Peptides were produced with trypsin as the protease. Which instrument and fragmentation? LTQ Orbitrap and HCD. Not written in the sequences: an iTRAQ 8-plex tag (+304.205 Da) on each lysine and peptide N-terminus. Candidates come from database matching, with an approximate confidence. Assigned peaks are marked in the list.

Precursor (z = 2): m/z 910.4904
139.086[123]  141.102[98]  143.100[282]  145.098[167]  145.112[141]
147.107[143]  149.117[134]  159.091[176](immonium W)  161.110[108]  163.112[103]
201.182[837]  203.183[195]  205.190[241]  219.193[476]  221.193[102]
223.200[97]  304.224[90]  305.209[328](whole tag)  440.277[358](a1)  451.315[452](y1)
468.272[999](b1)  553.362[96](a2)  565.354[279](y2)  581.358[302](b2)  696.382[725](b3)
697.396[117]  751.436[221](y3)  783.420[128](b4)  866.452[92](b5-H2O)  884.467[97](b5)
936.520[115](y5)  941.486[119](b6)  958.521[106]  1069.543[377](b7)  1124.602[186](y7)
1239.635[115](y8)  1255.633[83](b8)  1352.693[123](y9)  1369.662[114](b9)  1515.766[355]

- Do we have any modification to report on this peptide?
  None to report.

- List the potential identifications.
  YLDSTGQWNK (firm)